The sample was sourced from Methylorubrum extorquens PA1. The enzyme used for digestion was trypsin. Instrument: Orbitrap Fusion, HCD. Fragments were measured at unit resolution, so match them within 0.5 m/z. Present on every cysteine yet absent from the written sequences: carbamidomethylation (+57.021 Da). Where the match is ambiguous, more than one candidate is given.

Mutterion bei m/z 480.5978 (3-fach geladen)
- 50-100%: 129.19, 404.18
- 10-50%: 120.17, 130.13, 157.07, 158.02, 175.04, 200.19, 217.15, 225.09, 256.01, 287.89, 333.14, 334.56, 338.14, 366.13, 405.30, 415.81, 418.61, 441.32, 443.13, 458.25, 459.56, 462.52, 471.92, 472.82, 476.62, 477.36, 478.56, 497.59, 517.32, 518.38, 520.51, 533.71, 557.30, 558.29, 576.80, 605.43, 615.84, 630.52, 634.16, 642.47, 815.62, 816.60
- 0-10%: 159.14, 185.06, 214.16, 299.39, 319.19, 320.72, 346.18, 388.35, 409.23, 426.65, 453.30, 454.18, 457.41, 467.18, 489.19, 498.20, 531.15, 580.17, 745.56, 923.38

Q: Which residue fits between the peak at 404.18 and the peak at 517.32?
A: Difference 113.14, in line with leucine or isoleucine (L/I) (residue mass 113.08).

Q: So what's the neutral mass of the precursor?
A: Using (m/z − 1.00728) × 3, the mass is 1438.772 Da.

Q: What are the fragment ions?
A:
ion	m/z
a2	129.19
b2	157.07
y1	175.04
y3	333.14
y4	404.18
y4 isotope	405.30
y5	517.32
y10²⁺	520.51
y11²⁺	576.80
y12²⁺	642.47
b9	923.38

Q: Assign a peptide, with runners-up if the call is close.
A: GVMLSHANLIAGTR (almost certain)

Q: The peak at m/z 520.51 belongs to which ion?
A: m/z 520.51 represents y10²⁺, namely the last 10 residues (SHANLIAGTR), charge 2+.

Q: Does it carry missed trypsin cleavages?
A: None were missed.

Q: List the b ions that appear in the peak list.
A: b2 and b9.